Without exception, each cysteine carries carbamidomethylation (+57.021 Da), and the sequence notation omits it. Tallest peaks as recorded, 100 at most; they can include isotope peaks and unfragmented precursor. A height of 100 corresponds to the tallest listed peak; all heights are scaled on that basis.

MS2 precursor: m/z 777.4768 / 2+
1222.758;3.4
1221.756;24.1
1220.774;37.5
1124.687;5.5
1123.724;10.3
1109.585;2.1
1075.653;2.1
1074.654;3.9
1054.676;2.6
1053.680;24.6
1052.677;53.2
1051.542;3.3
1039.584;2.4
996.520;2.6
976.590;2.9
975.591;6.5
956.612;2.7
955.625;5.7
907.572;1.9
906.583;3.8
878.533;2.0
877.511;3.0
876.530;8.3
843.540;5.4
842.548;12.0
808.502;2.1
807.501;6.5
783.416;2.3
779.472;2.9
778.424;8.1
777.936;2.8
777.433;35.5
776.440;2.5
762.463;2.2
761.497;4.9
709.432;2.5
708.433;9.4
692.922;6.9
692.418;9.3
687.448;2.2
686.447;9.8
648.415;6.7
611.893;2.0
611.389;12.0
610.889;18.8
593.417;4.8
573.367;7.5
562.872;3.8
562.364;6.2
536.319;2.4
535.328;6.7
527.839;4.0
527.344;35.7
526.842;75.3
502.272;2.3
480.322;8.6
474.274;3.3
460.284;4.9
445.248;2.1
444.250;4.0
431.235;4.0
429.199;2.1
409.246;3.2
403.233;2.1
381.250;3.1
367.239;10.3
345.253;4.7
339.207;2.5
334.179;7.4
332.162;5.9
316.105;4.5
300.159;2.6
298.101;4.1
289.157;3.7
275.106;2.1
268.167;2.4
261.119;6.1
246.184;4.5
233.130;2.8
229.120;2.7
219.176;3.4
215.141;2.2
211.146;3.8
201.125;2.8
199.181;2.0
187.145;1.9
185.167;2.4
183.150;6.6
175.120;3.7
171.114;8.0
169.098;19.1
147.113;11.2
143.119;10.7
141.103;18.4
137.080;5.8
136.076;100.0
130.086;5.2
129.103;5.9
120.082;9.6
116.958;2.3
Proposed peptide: GLYPAPLK(+27.99)IIDVVK
Reliability: 90%
Modifications: formylation on K8
Elemental formula: C75H124N16O19
Monoisotopic mass: 1552.9229 Da
Explained intensity: 72%
Bond coverage: 12 of 13
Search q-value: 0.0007
Protein: Trifunctional enzyme subunit alpha, mitochondrial (HADHA, P40939)
Residues the ladder does not order: G1-L2
Peak labels:
y1-H2O: 129.103
y1-NH3: 130.086
imm Y: 136.076
imm Y isotope: 137.080
internal PA-CO: 141.103
a2: 143.119
y1: 147.113
internal PA: 169.098
b2: 171.114
internal PL-CO: 183.150
internal ID-CO: 201.125
internal PL: 211.146
internal ID: 229.120
y2: 246.184
internal YPA: 332.162
b3: 334.179
y3: 345.253
internal PLK(+27.99): 367.239
b4: 431.235
internal LYPA: 445.248
y4: 460.284
a5: 474.274
internal PLK(+27.99)I: 480.322
b5: 502.272
y9²⁺: 526.842
y9²⁺ isotope: 527.344
internal PAPLK(+27.99): 535.328
y10²⁺: 562.364
y5: 573.367
y11²⁺: 610.889
y11²⁺ isotope: 611.389
y11²⁺ 2nd isotope: 611.893
internal PAPLK(+27.99)I: 648.415
y6: 686.447
y6 isotope: 687.448
y12²⁺: 692.418
y12²⁺ isotope: 692.922
internal PLK(+27.99)IID: 708.433
internal PLK(+27.99)IID isotope: 709.432
y7: 842.548
y8: 955.625
y9: 1052.677
y9 isotope: 1053.680
y9 2nd isotope: 1054.676
y10: 1123.724
y11: 1220.774

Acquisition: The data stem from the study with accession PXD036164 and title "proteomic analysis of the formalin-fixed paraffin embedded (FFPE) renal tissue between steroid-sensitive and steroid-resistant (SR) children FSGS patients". Sample from Homo sapiens. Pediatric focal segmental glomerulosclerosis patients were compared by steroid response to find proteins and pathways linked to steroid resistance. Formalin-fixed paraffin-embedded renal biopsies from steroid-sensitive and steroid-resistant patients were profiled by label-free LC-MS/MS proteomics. Conditions of this sample: material: kidney biopsy, formalin-fixed paraffin-embedded; clinical group: focal segmental glomerulosclerosis (children). The proteins had been digested by trypsin. Note that the data were acquired on Q Exactive HF with HCD fragmentation.